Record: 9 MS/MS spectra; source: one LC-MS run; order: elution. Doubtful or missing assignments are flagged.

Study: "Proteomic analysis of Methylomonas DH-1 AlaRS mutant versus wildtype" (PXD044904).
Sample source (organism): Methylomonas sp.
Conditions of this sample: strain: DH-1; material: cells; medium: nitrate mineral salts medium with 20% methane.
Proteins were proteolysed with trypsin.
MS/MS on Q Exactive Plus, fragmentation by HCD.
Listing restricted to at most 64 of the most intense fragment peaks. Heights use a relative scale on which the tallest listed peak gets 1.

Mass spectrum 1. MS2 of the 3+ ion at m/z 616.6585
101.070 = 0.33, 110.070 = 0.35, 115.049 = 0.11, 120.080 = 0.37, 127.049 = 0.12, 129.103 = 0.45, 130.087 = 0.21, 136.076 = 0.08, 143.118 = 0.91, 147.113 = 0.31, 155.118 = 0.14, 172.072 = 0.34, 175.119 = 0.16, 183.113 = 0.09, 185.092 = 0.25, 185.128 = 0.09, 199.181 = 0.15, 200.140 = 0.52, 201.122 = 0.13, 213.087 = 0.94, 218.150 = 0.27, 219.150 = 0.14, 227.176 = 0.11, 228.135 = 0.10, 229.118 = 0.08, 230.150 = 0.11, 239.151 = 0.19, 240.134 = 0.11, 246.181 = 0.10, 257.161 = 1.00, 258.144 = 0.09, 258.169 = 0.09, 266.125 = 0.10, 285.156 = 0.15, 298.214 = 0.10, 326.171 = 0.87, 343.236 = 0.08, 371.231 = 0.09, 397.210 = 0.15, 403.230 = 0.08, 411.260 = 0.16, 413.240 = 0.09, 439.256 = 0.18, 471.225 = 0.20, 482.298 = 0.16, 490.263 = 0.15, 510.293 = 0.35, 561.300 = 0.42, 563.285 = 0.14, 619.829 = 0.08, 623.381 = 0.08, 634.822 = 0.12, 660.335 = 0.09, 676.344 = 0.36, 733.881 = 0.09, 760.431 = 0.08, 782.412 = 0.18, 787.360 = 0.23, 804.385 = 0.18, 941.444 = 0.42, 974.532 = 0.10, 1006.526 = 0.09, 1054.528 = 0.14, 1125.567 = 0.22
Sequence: GGGIPDLIAIHQN[+0.9840]ASGQAK 95%
Fragment ions: 257.161 is a4+; 326.171 is internal-IPD; 200.140 is y2-H2O+; 129.103 is y1-H2O+; 941.444 is y9+; 561.300 is y6+; 110.070 is imm. H; 510.293 is internal-PDLIA; 172.072 is b3+; 101.070 is imm. Q; 147.113 is y1+; 218.150 is y2+; 787.360 is y8-NH3+; 1125.567 is y11+; 130.087 is y1-NH3+; 471.225 is y9++; 439.256 is internal-IPDL; 804.385 is y8+; 782.412 is y15++; 490.263 is y5+; 285.156 is b4+; 1054.528 is y10+; 563.285 is y11++; 201.122 is y2-NH3+; 115.049 is b2+; 298.214 is internal-LIA; 228.135 is internal-GGI; 733.881 is y14++; 413.240 is internal-DLIA; 403.230 is y4+; 623.381 is internal-PDLIAI; 619.829 is y12++

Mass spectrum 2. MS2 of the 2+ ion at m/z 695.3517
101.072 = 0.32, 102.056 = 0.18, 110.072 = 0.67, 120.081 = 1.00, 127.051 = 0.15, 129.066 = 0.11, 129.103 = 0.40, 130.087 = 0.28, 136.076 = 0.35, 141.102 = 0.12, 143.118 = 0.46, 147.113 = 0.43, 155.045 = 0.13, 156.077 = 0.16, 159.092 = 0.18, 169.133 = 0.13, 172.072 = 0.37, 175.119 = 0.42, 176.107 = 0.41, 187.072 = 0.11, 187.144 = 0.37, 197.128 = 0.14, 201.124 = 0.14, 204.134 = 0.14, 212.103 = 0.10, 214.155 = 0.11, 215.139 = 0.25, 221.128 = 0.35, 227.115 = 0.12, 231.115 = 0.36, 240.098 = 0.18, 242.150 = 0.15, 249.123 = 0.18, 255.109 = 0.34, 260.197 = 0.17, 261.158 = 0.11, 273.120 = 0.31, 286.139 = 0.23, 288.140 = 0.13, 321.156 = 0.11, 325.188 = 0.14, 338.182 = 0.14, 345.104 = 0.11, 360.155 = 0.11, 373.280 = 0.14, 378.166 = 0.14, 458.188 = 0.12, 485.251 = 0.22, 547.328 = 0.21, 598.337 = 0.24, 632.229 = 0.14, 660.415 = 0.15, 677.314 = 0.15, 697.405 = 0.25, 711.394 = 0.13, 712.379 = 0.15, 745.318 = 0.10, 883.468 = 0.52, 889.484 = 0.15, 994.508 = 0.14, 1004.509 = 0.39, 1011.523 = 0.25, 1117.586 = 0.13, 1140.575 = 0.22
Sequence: FTEQGEVLFYR via the M+1 peak 90%
Fragment ions: 120.081 is imm. F; 883.468 is y7+; 175.119 is y1+; 231.115 is b2-H2O+; 136.076 is imm. Y; 221.128 is a2+; 101.072 is imm. Q; 697.405 is y5+; 1011.523 is y8+; 598.337 is y4+; 286.139 is internal-GEV; 1140.575 is y9+; 485.251 is y3+; 102.056 is imm. E; 249.123 is b2+; 338.182 is y2+; 378.166 is b3+; 994.508 is y8-NH3+; 360.155 is b3-H2O+; 321.156 is y2-NH3+

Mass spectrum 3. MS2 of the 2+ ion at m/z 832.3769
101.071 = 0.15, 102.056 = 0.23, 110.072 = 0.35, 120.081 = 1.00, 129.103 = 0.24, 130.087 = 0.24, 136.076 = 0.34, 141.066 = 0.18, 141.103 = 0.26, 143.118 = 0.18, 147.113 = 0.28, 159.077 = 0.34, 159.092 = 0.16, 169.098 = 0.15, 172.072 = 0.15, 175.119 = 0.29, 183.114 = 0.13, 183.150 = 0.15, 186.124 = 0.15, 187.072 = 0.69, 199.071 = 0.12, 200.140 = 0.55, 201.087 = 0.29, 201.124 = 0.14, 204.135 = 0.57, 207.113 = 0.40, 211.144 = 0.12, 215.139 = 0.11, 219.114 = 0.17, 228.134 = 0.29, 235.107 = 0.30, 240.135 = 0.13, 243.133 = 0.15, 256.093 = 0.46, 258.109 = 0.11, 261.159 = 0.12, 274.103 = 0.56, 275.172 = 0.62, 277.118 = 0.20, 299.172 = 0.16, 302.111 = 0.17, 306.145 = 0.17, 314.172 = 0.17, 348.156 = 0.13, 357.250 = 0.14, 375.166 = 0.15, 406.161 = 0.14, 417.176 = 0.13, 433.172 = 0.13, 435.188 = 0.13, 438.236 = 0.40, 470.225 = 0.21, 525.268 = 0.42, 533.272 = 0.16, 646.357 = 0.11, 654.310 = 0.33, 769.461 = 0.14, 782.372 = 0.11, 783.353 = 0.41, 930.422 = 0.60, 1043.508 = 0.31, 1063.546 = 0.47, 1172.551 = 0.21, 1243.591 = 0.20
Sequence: unidentified

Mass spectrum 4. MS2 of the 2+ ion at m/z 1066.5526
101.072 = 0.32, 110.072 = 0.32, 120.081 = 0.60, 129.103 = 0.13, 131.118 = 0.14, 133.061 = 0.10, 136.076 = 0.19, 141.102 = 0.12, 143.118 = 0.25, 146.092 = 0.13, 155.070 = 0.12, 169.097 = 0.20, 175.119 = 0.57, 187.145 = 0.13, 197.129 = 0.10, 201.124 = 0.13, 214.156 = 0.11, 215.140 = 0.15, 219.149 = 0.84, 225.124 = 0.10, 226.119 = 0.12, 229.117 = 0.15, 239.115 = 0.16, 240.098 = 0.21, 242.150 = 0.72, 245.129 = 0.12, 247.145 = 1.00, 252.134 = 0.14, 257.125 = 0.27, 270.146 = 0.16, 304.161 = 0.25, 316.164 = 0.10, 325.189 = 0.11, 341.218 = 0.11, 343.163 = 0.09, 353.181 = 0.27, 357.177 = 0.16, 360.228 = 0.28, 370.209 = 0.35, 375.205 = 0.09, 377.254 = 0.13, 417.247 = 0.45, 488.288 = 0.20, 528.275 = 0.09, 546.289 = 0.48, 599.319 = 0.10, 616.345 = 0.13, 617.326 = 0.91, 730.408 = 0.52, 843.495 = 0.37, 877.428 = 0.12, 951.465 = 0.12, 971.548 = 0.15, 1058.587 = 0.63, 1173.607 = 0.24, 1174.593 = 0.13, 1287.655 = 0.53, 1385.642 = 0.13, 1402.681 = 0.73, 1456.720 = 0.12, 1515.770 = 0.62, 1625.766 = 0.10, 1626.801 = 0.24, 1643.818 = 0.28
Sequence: FVLQQLDNDSQLLAEIER via the M+1 peak 99%
Fragment ions: 247.145 is b2+; 617.326 is y5+; 219.149 is a2+; 1402.681 is y12+; 242.150 is internal-LQ; 1058.587 is y9+; 1515.770 is y13+; 120.081 is imm. F; 175.119 is y1+; 1287.655 is y11+; 730.408 is y6+; 546.289 is y4+; 417.247 is y3+; 843.495 is y7+; 370.209 is internal-LQQ; 101.072 is imm. Q; 360.228 is b3+; 1643.818 is y14+; 257.125 is internal-QQ; 304.161 is y2+; 1173.607 is y10+; 1626.801 is y14-NH3+; 488.288 is b4+; 357.177 is internal-QLD; 229.117 is internal-LD; 971.548 is y8+; 1385.642 is y12-NH3+; 616.345 is b5+; 201.124 is internal-LD-CO; 877.428 is y15-H2O++; 341.218 is internal-VLQ; 214.156 is internal-LQ-CO; 599.319 is b5-NH3+; 528.275 is y4-H2O+; 343.163 is internal-LDN

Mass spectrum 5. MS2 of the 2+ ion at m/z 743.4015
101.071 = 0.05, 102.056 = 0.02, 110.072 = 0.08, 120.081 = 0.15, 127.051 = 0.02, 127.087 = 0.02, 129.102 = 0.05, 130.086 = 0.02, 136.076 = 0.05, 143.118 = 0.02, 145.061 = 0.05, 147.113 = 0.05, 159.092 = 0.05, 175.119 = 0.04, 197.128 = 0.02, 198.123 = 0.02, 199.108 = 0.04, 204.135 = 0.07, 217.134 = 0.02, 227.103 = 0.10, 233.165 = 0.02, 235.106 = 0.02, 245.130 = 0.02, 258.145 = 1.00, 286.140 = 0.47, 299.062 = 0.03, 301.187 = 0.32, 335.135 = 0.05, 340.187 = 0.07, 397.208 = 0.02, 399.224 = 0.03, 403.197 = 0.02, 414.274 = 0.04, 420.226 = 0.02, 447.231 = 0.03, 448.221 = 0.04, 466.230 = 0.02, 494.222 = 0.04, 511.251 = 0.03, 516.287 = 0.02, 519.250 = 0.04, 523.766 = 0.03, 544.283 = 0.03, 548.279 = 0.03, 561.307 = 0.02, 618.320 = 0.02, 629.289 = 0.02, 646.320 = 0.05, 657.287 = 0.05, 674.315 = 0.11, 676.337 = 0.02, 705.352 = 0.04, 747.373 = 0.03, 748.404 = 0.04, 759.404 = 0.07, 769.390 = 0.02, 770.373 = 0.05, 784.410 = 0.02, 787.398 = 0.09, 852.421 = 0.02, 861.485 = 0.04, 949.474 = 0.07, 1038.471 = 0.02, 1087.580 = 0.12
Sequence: [+57.0215]-DLLPELGNYLPGK 65%; else D[+57.0215]LLPELGNYLPGK 5%; else something unlisted 30%
The fragments leave the site open.
Fragment ions under the best match: 258.145 is a2+; 286.140 is b2+; 301.187 is y3+; 1087.580 is y10+; 674.315 is internal-PELGNY; 227.103 is internal-PE; 340.187 is internal-LPE; 204.135 is y2+; 145.061 is a1+; 129.102 is y1-H2O+; 147.113 is y1+; 335.135 is internal-GNY; 136.076 is imm. Y; 414.274 is y4+; 448.221 is internal-LGNY; 199.108 is internal-PE-CO; 748.404 is y7+; 861.485 is y8+; 511.251 is internal-PELGN; 399.224 is b3+; 130.086 is y1-NH3+; 397.208 is internal-PELG; 102.056 is imm. E

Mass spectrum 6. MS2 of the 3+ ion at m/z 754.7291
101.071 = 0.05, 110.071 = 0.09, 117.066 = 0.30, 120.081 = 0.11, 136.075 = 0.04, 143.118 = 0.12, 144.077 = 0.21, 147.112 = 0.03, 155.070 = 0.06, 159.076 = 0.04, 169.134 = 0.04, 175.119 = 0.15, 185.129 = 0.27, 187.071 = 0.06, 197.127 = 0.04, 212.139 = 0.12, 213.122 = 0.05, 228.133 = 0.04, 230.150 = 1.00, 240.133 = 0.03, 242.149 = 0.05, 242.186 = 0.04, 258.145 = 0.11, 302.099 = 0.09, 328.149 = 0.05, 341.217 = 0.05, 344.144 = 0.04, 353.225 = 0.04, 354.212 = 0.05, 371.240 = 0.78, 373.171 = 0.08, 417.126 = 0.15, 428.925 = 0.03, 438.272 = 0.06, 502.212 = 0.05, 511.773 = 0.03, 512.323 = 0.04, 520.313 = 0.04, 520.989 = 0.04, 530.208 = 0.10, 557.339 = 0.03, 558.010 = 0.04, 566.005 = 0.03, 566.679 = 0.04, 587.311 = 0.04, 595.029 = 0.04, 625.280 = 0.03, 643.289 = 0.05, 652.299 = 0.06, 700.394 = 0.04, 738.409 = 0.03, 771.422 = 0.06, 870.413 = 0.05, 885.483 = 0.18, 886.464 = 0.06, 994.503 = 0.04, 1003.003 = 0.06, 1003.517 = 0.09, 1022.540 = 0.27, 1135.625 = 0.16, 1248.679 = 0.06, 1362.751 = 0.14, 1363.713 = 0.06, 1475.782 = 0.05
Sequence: [+57.0215]-SIDADDLLNLLHNALTDPVR 75%; else something unlisted 25%
Fragment ions: 230.150 is a2+; 371.240 is y3+; 117.066 is a1+; 185.129 is internal-AL; 1022.540 is y9+; 885.483 is y8+; 1135.625 is y10+; 417.126 is internal-DADD; 175.119 is y1+; 1362.751 is y12+; 258.145 is b2+; 110.071 is imm. H; 302.099 is internal-DAD; 373.171 is b3+; 187.071 is internal-DA; 341.217 is internal-LLN; 354.212 is y3-NH3+; 587.311 is y5+; 228.133 is internal-LN; 159.076 is internal-DA-CO; 169.134 is internal-PV-CO; 197.127 is internal-PV; 700.394 is y6+; 344.144 is internal-DDL; 994.503 is y18-NH3++; 240.133 is b2-H2O+; 511.773 is y9++; 738.409 is y13++

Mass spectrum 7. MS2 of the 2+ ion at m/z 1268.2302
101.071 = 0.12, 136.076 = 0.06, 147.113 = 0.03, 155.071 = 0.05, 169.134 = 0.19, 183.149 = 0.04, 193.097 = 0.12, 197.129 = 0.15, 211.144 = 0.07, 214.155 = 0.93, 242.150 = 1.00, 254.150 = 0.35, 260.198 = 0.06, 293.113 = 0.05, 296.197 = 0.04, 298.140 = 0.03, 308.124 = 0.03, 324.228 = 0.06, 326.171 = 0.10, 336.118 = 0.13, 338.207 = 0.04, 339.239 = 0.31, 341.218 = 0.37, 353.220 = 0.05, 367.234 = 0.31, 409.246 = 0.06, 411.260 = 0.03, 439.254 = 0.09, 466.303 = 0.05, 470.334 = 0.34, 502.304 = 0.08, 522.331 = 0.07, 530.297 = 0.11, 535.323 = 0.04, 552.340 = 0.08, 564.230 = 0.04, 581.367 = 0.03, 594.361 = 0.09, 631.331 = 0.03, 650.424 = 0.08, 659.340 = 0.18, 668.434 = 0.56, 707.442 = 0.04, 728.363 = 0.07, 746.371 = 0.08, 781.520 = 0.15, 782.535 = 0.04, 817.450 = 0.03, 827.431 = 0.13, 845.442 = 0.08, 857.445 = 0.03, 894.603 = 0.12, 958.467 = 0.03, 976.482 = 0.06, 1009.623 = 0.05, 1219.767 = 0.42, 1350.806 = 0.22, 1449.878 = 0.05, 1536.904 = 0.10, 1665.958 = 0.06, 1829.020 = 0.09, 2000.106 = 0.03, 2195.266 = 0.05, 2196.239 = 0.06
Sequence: [+57.0215]-AIVPVGVYETVMPLDILPTPLLK 70%; else something unlisted 30%
Fragment ions: 242.150 is b2+; 214.155 is a2+; 668.434 is y6+; 1219.767 is y11+; 341.218 is b3+; 254.150 is internal-PVG; 470.334 is y4+; 1350.806 is y12+; 169.134 is internal-VP-CO; 197.129 is internal-VP; 781.520 is y7+; 101.071 is a1+; 894.603 is y8+; 326.171 is internal-PLD; 439.254 is internal-PLDI; 594.361 is b6+; 650.424 is y6-H2O+; 552.340 is internal-PLDIL; 211.144 is internal-PL; 522.331 is internal-PTPLL; 409.246 is internal-LPTP; 136.076 is imm. Y; 324.228 is internal-ILP; 260.198 is y2+; 353.220 is internal-VPVG; 1009.623 is y9+; 293.113 is internal-YE; 1449.878 is y13+; 183.149 is internal-PL-CO; 296.197 is internal-VPV; 147.113 is y1+

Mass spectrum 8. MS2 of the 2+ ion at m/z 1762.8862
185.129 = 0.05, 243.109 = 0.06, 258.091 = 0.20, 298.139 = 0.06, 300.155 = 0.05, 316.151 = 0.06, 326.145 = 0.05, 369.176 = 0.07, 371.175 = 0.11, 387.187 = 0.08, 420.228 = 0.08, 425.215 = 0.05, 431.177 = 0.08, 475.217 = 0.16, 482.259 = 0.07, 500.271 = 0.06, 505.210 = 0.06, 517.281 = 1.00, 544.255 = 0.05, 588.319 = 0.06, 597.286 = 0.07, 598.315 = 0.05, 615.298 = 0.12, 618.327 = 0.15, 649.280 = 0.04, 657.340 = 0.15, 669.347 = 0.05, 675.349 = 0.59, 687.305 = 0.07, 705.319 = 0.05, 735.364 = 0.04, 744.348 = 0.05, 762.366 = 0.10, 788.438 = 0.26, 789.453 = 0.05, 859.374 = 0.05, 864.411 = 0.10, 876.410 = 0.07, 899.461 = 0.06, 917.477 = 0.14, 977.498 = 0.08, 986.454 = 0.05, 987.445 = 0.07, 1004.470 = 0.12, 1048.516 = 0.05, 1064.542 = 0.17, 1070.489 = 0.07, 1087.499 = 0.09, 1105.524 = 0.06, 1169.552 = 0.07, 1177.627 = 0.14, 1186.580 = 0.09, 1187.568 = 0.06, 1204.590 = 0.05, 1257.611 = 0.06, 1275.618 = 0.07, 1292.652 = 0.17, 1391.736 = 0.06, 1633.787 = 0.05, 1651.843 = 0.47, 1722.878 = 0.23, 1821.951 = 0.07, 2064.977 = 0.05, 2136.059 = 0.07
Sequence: ALDSLDFDQTVALADKVAPYVDIFEIGTPC[+57.0215]IK 90%
Fragment ions: 517.281 is y4+; 675.349 is y6+; 1651.843 is y14+; 788.438 is y7+; 1722.878 is y15+; 258.091 is internal-PC[+57.0215]; 1064.542 is y9+; 1292.652 is y11+; 475.217 is internal-PYVD; 657.340 is y6-H2O+; 618.327 is y5+; 917.477 is y8+; 1177.627 is y10+; 615.298 is b6+; 371.175 is internal-PC[+57.0215]I; 762.366 is b7+; 977.498 is b19-NH3++; 420.228 is y3+; 387.187 is b4+; 431.177 is internal-DSLD; 987.445 is b9-H2O+; 1821.951 is y16+; 597.286 is b6-H2O+; 482.259 is b5-H2O+; 1275.618 is y11-NH3+; 369.176 is b4-H2O+; 1391.736 is y12+; 1187.568 is b11-H2O+; 316.151 is internal-LDS; 298.139 is internal-LDS-H2O; 500.271 is b5+; 899.461 is y8-H2O+; 300.155 is b3+; 185.129 is b2+

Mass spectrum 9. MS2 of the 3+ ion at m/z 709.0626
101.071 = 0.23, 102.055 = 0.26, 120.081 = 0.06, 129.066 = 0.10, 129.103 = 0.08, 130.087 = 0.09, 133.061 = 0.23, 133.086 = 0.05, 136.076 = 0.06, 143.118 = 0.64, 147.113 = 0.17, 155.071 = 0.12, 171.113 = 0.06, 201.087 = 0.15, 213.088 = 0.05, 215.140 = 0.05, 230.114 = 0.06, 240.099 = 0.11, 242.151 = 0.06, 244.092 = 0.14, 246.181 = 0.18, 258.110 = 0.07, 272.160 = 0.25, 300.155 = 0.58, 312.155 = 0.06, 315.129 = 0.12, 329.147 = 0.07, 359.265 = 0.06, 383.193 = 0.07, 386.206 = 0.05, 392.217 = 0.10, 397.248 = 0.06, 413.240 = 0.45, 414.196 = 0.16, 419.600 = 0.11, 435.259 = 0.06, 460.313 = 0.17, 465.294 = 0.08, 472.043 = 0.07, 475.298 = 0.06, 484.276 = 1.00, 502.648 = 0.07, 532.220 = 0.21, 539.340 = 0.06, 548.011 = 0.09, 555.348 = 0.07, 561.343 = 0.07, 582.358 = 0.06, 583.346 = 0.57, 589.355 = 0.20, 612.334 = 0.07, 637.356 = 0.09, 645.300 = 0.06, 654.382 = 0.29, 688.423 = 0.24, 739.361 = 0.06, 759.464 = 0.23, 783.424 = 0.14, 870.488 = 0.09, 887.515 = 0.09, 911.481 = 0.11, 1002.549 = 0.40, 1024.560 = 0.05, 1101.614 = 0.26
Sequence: [+57.0215]-LEIAVAEQIVDQAVETIVK 90%
Fragment ions: 484.276 is b4+; 143.118 is a1+; 300.155 is b2+; 583.346 is b5+; 413.240 is b3+; 1002.549 is y9+; 654.382 is b6+; 1101.614 is y10+; 102.055 is imm. E; 272.160 is a2+; 688.423 is y6+; 759.464 is y7+; 101.071 is imm. Q; 589.355 is y5+; 246.181 is y2+; 460.313 is y4+; 147.113 is y1+; 414.196 is internal-VDQA; 201.087 is internal-AE; 783.424 is b7+; 244.092 is internal-DQ; 315.129 is internal-DQA; 240.099 is internal-EQ-H2O; 911.481 is b8+; 130.087 is y1-NH3+; 887.515 is y8+; 870.488 is y8-NH3+; 129.103 is y1-H2O+; 329.147 is internal-AEQ; 258.110 is internal-EQ; 555.348 is a5+; 359.265 is y3+; 171.113 is b1+; 242.151 is internal-QI; 435.259 is y8-H2O++; 230.114 is internal-EQ-CO; 215.140 is internal-TI; 1024.560 is b9+